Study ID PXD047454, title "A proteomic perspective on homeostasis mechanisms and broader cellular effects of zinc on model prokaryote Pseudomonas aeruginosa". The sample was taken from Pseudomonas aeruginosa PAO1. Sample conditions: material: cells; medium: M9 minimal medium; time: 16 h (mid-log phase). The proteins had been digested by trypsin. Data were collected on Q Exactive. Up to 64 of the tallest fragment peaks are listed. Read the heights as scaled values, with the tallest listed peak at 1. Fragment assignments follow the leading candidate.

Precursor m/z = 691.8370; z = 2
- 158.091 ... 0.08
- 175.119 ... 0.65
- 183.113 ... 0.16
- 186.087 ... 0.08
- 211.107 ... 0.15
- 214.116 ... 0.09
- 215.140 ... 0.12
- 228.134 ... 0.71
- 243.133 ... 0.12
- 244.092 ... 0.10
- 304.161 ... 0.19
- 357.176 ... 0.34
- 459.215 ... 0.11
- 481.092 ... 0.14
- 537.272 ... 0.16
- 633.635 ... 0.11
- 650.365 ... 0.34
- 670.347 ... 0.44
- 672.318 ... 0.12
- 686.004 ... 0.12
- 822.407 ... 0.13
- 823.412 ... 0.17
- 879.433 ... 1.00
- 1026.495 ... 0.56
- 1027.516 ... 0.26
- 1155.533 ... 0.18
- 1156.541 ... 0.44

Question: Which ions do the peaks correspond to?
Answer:
- 175.119: y1
- 537.272: y4
- 650.365: y5
- 822.407: y7
- 879.433: y8
- 1026.495: y9
- 1155.533: y10
- 228.134: b2
- 357.176: b3
- 158.091: y1-NH3
- 211.107: b2-NH3
- 244.092: int. NE

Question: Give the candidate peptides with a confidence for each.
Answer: LNEFGGDISQFR
Assignment confidence: almost certain, 99%
Alternatives: none in contention

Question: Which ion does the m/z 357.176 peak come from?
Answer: You are looking at b3 at m/z 357.176, which corresponds to the first 3 residues (LNE), charge 1+.

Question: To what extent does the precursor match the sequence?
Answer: From the calculated m/z, 691.8386, an error of -2.3 ppm follows.

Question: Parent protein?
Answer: PrkA AAA domain-containing protein (PA0588, Q9I5U9), residues 180 to 191.